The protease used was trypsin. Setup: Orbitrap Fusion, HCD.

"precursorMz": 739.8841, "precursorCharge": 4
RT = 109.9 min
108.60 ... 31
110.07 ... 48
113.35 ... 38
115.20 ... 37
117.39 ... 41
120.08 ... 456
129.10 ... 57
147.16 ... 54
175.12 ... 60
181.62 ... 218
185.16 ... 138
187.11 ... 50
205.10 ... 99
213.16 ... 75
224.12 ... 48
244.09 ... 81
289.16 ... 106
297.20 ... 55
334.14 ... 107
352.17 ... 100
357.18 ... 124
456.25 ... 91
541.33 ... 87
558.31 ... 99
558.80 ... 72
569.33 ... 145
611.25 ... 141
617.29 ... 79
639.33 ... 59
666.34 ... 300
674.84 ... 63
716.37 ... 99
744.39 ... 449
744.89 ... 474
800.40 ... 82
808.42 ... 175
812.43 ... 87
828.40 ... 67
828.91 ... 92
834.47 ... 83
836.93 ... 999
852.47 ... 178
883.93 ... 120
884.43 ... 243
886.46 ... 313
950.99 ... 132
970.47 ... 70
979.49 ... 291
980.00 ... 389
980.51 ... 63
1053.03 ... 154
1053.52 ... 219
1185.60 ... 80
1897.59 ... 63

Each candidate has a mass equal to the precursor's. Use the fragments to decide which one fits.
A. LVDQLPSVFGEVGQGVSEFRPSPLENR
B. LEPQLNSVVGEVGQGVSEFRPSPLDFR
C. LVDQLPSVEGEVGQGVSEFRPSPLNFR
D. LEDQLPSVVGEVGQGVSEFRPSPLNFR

Candidate A: LVDQLPSVFGEVGQGVSEFRPSPLENR. The b and y ion matches total 15 for A, 1 for B, 6 for C and 1 for D.

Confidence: 0.99
Interpreted peaks:
175.12	y1 +R
289.16	y2 +N
812.43	y7
558.31	y9^2+ +FR
666.34	y11^2+ +SE
744.39	y13^2+ +GV
808.42	y14^2+ +Q
836.93	y15^2+ +G
886.46	y16^2+ +V
950.99	y17^2+ +E
979.49	y18^2+ +G
1053.03	y19^2+ +F
213.16	b2 +LV
456.25	b4 +DQ
569.33	b5 +L
828.40	y15-NH3^2+
834.47	b8-H2O
185.16	a2
541.33	a5
205.10	internal FG
244.09	internal DQ
334.14	internal FGE
357.18	internal DQL
617.29	internal PSVFGE
120.08	imm. F
744.89	y13^2+ 13C
828.91	y15-NH3^2+ 13C
980.00	y18^2+ 13C
1053.52	y19^2+ 13C